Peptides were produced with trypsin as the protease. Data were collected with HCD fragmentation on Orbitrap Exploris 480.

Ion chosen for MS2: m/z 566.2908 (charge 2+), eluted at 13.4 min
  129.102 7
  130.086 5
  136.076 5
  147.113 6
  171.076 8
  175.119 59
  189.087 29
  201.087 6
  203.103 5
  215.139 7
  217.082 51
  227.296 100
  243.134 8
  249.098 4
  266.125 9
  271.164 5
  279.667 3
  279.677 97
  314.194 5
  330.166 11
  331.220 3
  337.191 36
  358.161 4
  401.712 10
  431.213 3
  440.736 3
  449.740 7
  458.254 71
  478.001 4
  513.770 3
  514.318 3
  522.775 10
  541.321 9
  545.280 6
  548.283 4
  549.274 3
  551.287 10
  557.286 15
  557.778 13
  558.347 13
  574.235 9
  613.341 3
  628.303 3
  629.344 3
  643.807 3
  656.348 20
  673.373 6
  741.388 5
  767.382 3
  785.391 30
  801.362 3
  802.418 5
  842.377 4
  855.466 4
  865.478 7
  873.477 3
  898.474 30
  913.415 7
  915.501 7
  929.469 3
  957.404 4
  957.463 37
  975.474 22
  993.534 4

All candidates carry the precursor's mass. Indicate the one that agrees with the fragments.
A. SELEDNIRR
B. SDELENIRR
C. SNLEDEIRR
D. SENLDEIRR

A: SELEDNIRR.

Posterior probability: 99%
Peak labels: y4²⁺ = 279.68; y7²⁺ = 458.25; y1 = 175.12; b2 = 217.08; b8 = 957.46; y5²⁺ = 337.19; y6-NH3 = 785.39; y7-NH3 = 898.47; a2 = 189.09; y5-NH3 = 656.35; precursor-H2O²⁺ = 557.29; y4 = 558.35; precursor-NH3²⁺ = 557.78; b3 = 330.17; y8²⁺ = 522.78; y6²⁺ = 401.71; y4-NH3 = 541.32; b5 = 574.24; int(EL) = 243.13; y7-NH3²⁺ = 449.74; int(EL-CO) = 215.14; y7 = 915.50; y5 = 673.37; y4-NH3²⁺ = 271.16; y2-NH3 = 314.19; y6 = 802.42; int(LED) = 358.16; a8 = 929.47; y2 = 331.22; y8-H2O²⁺ = 513.77; b7 = 801.36